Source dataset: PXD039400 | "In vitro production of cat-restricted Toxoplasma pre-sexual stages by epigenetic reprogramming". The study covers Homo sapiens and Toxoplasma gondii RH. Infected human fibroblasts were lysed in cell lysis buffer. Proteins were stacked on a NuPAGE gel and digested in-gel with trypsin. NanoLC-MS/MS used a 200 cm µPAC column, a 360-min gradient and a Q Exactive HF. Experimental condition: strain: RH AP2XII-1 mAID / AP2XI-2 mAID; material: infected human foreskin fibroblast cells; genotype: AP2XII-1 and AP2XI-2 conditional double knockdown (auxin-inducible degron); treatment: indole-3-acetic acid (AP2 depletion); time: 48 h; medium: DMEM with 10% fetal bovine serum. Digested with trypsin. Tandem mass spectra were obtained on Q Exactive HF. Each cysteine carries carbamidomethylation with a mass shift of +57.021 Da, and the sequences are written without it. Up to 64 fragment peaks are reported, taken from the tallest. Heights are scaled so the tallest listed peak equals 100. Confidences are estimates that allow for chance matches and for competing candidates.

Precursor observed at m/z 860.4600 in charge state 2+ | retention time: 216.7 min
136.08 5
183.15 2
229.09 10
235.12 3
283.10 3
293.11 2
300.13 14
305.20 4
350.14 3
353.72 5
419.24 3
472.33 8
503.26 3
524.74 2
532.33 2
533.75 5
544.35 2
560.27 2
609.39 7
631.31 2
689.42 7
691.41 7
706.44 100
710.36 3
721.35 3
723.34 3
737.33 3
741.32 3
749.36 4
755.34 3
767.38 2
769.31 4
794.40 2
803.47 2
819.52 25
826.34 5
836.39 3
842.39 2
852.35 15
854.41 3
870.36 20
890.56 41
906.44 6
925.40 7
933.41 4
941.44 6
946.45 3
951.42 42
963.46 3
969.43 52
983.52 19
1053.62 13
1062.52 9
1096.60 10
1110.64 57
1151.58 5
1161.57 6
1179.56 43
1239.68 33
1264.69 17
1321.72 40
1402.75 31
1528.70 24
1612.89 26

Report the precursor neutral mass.
By the relation M = (m/z − 1.00728) × 2, M is 1718.905 Da.

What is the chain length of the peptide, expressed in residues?
The peptide has 16 residues.

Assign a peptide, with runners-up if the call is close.
- NNAVGPALYEFNAVLK [99%]

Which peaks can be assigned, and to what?
136.08 → Y immonium
229.09 → b2
283.10 → b3-NH3
300.13 → b3
544.35 → y5
691.41 → y6
983.52 → y8
1096.60 → y9
1264.69 → y11
1321.72 → y12